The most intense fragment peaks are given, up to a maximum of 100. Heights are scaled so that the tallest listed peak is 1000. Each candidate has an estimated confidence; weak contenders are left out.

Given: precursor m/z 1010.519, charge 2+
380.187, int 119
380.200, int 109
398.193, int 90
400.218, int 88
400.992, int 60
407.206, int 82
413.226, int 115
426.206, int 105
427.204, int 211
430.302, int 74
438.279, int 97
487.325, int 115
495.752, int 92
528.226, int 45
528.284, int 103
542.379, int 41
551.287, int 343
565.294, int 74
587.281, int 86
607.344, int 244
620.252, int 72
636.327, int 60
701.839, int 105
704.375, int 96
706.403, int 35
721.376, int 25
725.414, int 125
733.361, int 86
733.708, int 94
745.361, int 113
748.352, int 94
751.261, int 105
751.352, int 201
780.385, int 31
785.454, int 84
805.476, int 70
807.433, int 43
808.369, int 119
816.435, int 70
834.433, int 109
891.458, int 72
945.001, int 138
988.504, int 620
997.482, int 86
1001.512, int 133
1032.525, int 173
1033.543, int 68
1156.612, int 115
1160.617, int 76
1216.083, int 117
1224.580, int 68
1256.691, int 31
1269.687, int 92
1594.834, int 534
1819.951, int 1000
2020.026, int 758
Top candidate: EAPGAPLDPALPPASAFGWR (confidence 90%)
Modifications: none | Matched intensity: 55% | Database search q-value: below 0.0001 | Neutral mass: 2019.023 Da
Fragment annotation:
m/z 426.206: b5
m/z 551.287: y10(2+)
m/z 565.294: y4
m/z 607.344: internal PLDPAL
m/z 636.327: b7
m/z 733.361: b8-H2O
m/z 751.352: b8
m/z 891.458: y8
m/z 988.504: y9
m/z 1001.512: prec-H2O(2+)
m/z 1032.525: b11
m/z 1269.687: y12
m/z 1594.834: y15
m/z 1819.951: y18
m/z 2020.026: prec

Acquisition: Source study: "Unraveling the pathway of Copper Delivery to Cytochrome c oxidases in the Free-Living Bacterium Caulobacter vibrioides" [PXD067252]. Species of origin: Caulobacter vibrioides NA1000. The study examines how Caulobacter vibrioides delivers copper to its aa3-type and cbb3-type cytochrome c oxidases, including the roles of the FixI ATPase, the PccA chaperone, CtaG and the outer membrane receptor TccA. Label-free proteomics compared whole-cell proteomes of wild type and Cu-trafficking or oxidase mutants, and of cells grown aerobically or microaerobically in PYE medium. Protein cleavage by trypsin. For these measurements the instrument was timsTOF Pro.